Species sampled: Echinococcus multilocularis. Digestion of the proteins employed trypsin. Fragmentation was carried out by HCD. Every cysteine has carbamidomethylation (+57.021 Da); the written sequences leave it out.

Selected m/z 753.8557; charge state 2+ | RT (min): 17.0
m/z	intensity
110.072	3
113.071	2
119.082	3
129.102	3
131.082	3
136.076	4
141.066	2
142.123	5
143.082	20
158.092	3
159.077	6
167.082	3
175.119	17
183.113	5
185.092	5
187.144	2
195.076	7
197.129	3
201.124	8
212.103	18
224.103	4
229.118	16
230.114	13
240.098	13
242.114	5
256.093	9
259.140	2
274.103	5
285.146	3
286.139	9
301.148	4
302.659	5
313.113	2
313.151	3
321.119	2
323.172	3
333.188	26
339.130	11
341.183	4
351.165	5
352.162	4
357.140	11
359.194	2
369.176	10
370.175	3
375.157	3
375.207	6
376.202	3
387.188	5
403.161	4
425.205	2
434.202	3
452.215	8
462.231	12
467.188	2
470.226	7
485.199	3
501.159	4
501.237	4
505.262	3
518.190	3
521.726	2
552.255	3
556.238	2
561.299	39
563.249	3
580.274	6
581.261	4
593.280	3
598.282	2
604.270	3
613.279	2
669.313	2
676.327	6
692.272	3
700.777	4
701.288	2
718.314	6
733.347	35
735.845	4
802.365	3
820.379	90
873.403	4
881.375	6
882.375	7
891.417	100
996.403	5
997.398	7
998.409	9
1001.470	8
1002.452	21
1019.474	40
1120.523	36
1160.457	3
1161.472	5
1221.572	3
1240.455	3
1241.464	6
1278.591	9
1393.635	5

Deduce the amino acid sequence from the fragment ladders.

The 2+ precursor ion, m/z 753.8557, has neutral mass 1505.697 Da.

From a start of water plus a proton (19.018), the y ions read from the C-terminal end:
y1 175.119: +156.101 = R
y3 333.188: +158.069 = a gap that fits A + S, or G + T (order open)
y4 462.231: +129.043 = E
y5 561.299: +99.068 = V
y6 676.327: +115.028 = D
y7 733.347: +57.020 = G
y8 820.379: +87.032 = S
y9 891.417: +71.038 = A
y10 1019.474: +128.057 = Q
y11 1120.523: +101.049 = T
y12 1221.572: +101.049 = T
y13 1278.591: +57.019 = G
Remainder from the last y ion to MH+: 228.11 = a gap that fits D + L/I, or E + V, or M + P (order open)

b series, reading in from the N-terminus, initial value a proton (1.007):
b2 229.118: +228.111 = a gap that fits D + L/I, or E + V, or M + P (order open)
b3 286.139: +57.021 = G
b4 387.188: +101.049 = T

These steps get as far as <228.111>GTTQASGDVE<158.069>R, leaving the gaps open.

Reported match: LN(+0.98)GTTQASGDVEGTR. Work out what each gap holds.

LN(+0.98) accounts for the 228.111 gap (calc. 228.111).
GT accounts for the 158.069 gap (calc. 158.069).
Calculated mass 1505.696 Da; observed 1505.697 Da.

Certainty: high
Marked peaks:
- 891.417: y9
- 820.379: y8
- 1019.474: y10
- 561.299: y5
- 1120.523: y11
- 733.347: y7
- 333.188: y3
- 1002.452: y10-NH3
- 212.103: int. TQ-H2O
- 175.119: y1
- 229.118: b2
- 230.114: int. TQ
- 462.231: y4
- 369.176: b4-H2O
- 256.093: int. N(+0.98)GT-H2O
- 1278.591: y13
- 286.139: b3
- 201.124: a2
- 1001.470: y10-H2O
- 470.226: b5-H2O
- 676.327: y6
- 159.077: int. GT
- 274.103: int. N(+0.98)GT
- 387.188: b4
- 501.237: y10-H2O²⁺
- 873.403: y9-H2O
- 301.148: int. TQA
- 131.082: int. GT-CO
- 1221.572: y12
- 802.365: y8-H2O
- 158.092: y1-NH3
- 552.255: y11-NH3²⁺
- 598.282: b6-H2O
- 359.194: a4
- 259.140: y2-NH3
- 141.066: int. GT-H2O